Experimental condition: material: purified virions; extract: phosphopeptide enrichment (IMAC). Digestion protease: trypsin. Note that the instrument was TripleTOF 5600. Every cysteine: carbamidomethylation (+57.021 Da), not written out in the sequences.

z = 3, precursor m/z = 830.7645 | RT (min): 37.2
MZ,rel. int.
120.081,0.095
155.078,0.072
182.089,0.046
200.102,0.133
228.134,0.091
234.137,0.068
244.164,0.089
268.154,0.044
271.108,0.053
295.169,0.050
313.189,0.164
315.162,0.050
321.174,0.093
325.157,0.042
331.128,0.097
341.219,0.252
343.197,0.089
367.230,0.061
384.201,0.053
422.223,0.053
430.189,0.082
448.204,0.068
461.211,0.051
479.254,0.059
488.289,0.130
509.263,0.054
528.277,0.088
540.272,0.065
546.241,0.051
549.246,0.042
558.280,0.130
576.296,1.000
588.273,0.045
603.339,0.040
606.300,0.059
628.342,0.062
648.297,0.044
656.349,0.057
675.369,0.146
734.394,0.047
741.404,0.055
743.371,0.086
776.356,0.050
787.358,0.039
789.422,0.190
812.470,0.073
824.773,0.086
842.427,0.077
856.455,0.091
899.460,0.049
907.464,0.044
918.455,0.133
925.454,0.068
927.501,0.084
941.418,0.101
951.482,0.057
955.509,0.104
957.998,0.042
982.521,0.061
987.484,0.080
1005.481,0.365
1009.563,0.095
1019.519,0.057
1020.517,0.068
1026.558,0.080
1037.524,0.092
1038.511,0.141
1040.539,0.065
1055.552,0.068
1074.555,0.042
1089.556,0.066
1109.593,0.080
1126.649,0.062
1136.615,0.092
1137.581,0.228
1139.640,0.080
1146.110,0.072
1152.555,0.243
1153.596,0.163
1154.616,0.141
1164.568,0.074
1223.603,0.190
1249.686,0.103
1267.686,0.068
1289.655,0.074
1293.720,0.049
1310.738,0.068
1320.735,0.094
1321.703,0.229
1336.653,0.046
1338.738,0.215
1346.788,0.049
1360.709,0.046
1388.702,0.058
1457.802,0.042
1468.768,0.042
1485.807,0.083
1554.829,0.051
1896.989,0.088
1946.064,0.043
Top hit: QAIVDGLRDSVLAFSENVPGTSSK, confident, 99%
Modifications: none | Theoretical neutral mass: 2489.2762 Da
Interpreted peaks:
y6: 576.30
y10: 1005.48
y11: 1152.56
b13-NH3: 1321.70
b11-NH3: 1137.58
b13: 1338.74
y8: 789.42
y12: 1223.60
b3: 313.19
y7: 675.37
b11: 1154.62
b10-NH3: 1038.51
b2: 200.10
y9: 918.46
y6-H2O: 558.28
b12-H2O: 1249.69
Imm-F: 120.08
b13-H2O: 1320.74
y3: 321.17
b11-H2O: 1136.62
b10-H2O: 1037.52
b18-H2O: 1896.99
b10++: 528.28
p-H2O+++: 824.77
b14: 1485.81
y10-H2O: 987.48
b16-H2O++: 842.43
y22++: 1146.11
b10: 1055.55
b12: 1267.69
a13: 1310.74
y21++: 1089.56
y19++: 982.52
y5: 479.25
b9-NH3: 951.48
b5-H2O: 509.26
y4: 422.22
b15-H2O: 1554.83
b17-H2O++: 899.46
b14-H2O++: 734.39
b2-H2O: 182.09
y13: 1336.65
b18++: 958.00
a14: 1457.80
b14-NH3: 1468.77